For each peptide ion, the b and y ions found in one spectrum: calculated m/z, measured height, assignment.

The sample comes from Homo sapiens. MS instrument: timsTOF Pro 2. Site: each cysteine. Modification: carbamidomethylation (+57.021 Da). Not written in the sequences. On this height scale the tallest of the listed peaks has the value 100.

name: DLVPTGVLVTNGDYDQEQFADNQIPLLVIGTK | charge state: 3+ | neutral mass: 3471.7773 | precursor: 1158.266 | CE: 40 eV
305.182 [84.23] (y3) | 328.187 [74.56] (b3) |
418.266 [28.96] (y4) | 517.334 [64.01] (y5) |
526.287 [39.48] (b5) | 583.309 [52.64] (b6) |
630.419 [50.88] (y6) | 682.377 [83.35] (b7) |
691.406 [60.55] (y13²⁺) | 743.503 [56.15] (y7) |
764.940 [73.68] (y14²⁺) | 795.461 [100.00] (b8) |
828.970 [92.97] (y15²⁺) | 840.555 [92.09] (y8) |
893.491 [72.80] (y16²⁺) | 894.529 [49.12] (b9) |
953.639 [29.83] (y9) | 995.577 [38.60] (b10) |
1081.698 [31.57] (y10) | 1154.079 [78.96] (y20²⁺) |
1239.611 [48.24] (y22²⁺) | 1290.135 [46.48] (y23²⁺) |
1310.768 [26.32] (y12) | 1339.669 [62.30] (y24²⁺) |
1381.805 [20.18] (y13) | 1524.780 [44.73] (y28²⁺) |
1528.873 [38.60] (y14) | 1573.306 [50.88] (y29²⁺) |
1622.840 [36.84] (y30²⁺)

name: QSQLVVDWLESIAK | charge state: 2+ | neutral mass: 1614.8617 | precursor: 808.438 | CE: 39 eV
216.098 [27.95] (b2) | 218.150 [39.79] (y2) |
331.234 [24.73] (y3) | 344.156 [39.43] (b3) |
418.266 [30.10] (y4) | 457.241 [33.33] (b4) |
547.309 [26.51] (y5) | 556.309 [34.77] (b5) |
655.377 [26.51] (b6) | 660.393 [18.99] (y6) |
770.404 [10.03] (b7) | 846.472 [55.18] (y7) |
961.499 [50.54] (y8) | 1060.567 [100.00] (y9) |
1069.568 [14.70] (b9) | 1159.636 [83.15] (y10) |
1272.720 [13.26] (y11) | 1400.778 [10.39] (y12) |
1469.763 [13.98] (b13) | 1487.810 [13.26] (y13)

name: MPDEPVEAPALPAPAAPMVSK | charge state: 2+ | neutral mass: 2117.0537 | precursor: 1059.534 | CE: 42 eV
473.170 [43.95] (b4) | 561.307 [34.06] (y5) |
570.223 [95.61] (b5) | 632.344 [80.22] (y6) |
869.371 [100.00] (b8) | 871.471 [13.18] (y9) |
968.523 [76.90] (y10) | 1249.697 [28.56] (y13) |
1320.734 [70.31] (y14)

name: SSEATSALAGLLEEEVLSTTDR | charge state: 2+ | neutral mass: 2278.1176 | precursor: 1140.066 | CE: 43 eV
391.194 [75.49] (y3) | 476.199 [77.34] (b5) |
492.241 [48.12] (y4) | 563.231 [58.50] (b6) |
579.273 [100.00] (y5) | 634.268 [52.83] (b7) |
747.352 [59.42] (b8) | 791.426 [50.00] (y7) |
818.389 [38.67] (b9) | 875.411 [27.37] (b10) |
920.468 [29.25] (y8) | 988.495 [9.44] (b11) |
1049.511 [42.46] (y9) | 1291.638 [50.00] (y11)

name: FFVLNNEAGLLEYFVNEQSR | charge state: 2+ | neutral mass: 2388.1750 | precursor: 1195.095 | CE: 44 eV
295.144 [55.57] (b2) | 390.210 [80.81] (y3) |
394.213 [86.87] (b3) | 507.297 [69.68] (b4) |
621.340 [35.35] (b5) | 633.295 [61.62] (y5) |
732.363 [51.51] (y6) | 735.382 [100.00] (b6) |
879.432 [22.22] (y7) | 935.462 [20.20] (b8) |
992.484 [46.46] (b9) | 1042.495 [45.46] (y8) |
1105.568 [55.57] (b10)

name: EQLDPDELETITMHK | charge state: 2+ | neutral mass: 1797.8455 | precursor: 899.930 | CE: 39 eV
258.108 [98.73] (b2) | 415.212 [60.74] (y3) |
516.260 [40.50] (y4) | 730.392 [62.01] (y6) |
859.434 [100.00] (y7) | 972.518 [67.09] (y8) |
1170.516 [25.32] (b10) | 1313.641 [49.37] (y11)

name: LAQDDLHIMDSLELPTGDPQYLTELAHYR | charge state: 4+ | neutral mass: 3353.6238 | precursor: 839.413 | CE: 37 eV
238.124 [33.59] (y3²⁺) | 397.196 [33.98] (b7²⁺) |
428.214 [38.60] (b4) | 453.738 [18.92] (b8²⁺) |
475.241 [49.80] (y3) | 543.241 [22.78] (b5) |
546.278 [19.30] (y4) | 620.287 [44.02] (b11²⁺) |
647.333 [20.85] (y10²⁺) | 659.362 [10.04] (y5) |
676.829 [32.81] (b12²⁺) | 695.859 [32.06] (y11²⁺) |
741.351 [29.35] (b13²⁺) | 781.884 [17.37] (y13²⁺) |
788.405 [3.86] (y6) | 793.384 [24.33] (b7) |
797.893 [14.28] (b14²⁺) | 832.407 [10.04] (y14²⁺) |
880.934 [100.00] (y15²⁺) | 889.453 [25.10] (y7) |
906.468 [18.15] (b8) | 925.454 [13.90] (b17²⁺) |
937.476 [26.25] (y16²⁺) | 1001.997 [27.81] (y17²⁺) |
1002.537 [15.44] (y8) | 1037.508 [24.33] (b9) |
1152.535 [9.65] (b10) | 1159.569 [7.72] (y20²⁺) |
1165.600 [13.12] (y9) | 1239.567 [35.91] (b11) |
1390.711 [13.12] (y11) | 1481.694 [20.08] (b13) |
1594.778 [3.48] (b14)

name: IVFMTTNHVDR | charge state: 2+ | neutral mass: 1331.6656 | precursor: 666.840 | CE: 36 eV
290.146 [87.50] (y2) | 360.228 [100.00] (b3) |
526.273 [94.43] (y4) | 640.316 [95.85] (y5) |
741.364 [80.57] (y6) | 842.411 [62.50] (y7) |
944.466 [61.13] (b8) | 973.452 [100.00] (y8) |
1120.520 [56.93] (y9)

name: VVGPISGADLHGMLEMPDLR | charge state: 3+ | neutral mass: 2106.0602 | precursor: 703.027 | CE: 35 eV
288.203 [51.86] (y2) | 500.283 [56.49] (y4) |
599.789 [69.43] (y10²⁺) | 631.323 [53.71] (y5) |
777.874 [57.42] (y14²⁺) | 821.390 [100.00] (y15²⁺) |
873.450 [57.42] (y7) | 926.458 [58.35] (y17²⁺) |
954.969 [75.93] (y18²⁺) | 1061.512 [38.89] (y9)

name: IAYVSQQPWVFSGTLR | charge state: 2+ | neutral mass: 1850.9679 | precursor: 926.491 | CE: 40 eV
348.192 [58.01] (b3) | 446.272 [51.86] (y4) |
447.260 [92.58] (b4) | 662.351 [100.00] (b6) |
779.441 [82.71] (y7) | 790.409 [62.94] (b7) |
1062.573 [61.72] (y9) | 1190.632 [29.64] (y10) |
1319.678 [11.11] (b11) | 1405.722 [37.04] (y12) |
1406.710 [60.50] (b12)